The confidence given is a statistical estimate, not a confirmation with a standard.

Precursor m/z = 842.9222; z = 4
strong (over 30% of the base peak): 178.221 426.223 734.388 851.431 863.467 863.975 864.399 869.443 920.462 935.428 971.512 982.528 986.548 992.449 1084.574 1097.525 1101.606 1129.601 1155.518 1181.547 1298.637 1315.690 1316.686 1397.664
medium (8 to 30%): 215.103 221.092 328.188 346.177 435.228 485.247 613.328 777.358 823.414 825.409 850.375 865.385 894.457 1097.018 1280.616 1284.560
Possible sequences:
1) VLGAHILGPGAGEMVNEAALALEYGASC[+71.0371]EDIAR (unlikely, 35%)
Precursor neutral mass: 3367.660 Da
Peak assignments:
| m/z | ion |
|---|---|
| 777.358 | y6 |
| 823.414 | b17++ |
| 864.399 | y7 |
| 894.457 | b19++ |
| 935.428 | y8 |
| 992.449 | y9 |
| 1155.518 | y10 |
| 1284.560 | y11 |
| 1397.664 | y12 |

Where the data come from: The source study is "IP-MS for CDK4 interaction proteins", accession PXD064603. Sampled organism(s): Homo sapiens. Conditions of this sample: strain: HEK-293T; material: cells; genotype: Flag-CDK4 overexpression; treatment: anti-Flag immunoprecipitation; time: 48 h after transfection; extract: Flag M2-agarose pull-down, SDS-PAGE. The protease used was trypsin. Measured on Orbitrap Fusion Lumos (HCD).